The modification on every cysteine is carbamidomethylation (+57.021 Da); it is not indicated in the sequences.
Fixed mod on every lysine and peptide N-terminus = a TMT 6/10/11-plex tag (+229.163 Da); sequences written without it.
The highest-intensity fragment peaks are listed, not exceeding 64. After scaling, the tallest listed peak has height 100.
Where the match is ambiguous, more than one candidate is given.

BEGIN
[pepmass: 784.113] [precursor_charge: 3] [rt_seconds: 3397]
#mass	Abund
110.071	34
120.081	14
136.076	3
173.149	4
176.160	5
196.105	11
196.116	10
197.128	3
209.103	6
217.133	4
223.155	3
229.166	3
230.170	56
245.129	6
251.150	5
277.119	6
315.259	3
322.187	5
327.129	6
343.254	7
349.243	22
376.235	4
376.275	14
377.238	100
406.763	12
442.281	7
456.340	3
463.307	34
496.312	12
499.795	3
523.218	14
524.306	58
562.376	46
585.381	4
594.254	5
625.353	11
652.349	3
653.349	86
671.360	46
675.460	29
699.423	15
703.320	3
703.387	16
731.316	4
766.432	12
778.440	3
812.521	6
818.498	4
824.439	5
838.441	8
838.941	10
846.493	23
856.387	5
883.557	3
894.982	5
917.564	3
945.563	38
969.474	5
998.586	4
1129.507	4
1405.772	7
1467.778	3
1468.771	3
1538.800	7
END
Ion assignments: tag ion at 230.170, y3 at 562.376, b6 at 945.563, Imm-H at 110.071, y2 at 463.307, y4 at 675.460, b5 at 846.493, y10²⁺ at 703.387, b4 at 699.423, Imm-F at 120.081, y1 at 376.275, internal PFYD at 523.218, y5²⁺ at 406.763, b12²⁺+i at 838.941, b12²⁺ at 838.441, y10 at 1405.772, y6²⁺ at 442.281, b1 at 343.254, b11 at 1538.800, y5 at 812.521, b13²⁺ at 894.982, internal AHL at 322.187, internal PFYDA at 594.254, b3 at 585.381, internal PFYDAH at 731.316, y7 at 998.586, a5 at 818.498, b10+i at 1468.771, Imm-Y at 136.076, b10 at 1467.778, y2-H2O²⁺ at 223.155, a6 at 917.564, b2 at 456.340, y6 at 883.557, a1 at 315.259, parent-NH3³⁺ at 778.440, y7²⁺ at 499.795
Potential peptides:
#1 ILENFVPFYDAHLVSK [secure, 99%]
Mods: only the fixed ones; Intensity explained: 50%; Bonds covered: 13 of 15; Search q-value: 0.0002; Measured neutral mass: 2349.317 Da

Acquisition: The biological material was derived from Oceanidesulfovibrio marinus. A sulfate-reducing bacterium isolated from deep-sea cold seep sediment was grown in sulfate-reducing medium with different added sulfur sources (sulfate, thiosulfate, sulfite, sulfide) or incubated in situ at a cold seep versus the laboratory, and its proteome was compared by TMT-labelled quantitative proteomics. The runs are high-pH reverse-phase fractions of a pooled TMT-labelled peptide mixture. Sample details: run type: fraction series; strain: CS1; material: cells. Proteolytic enzyme: trypsin. Tandem mass spectra were obtained on Q Exactive Plus by means of HCD fragmentation.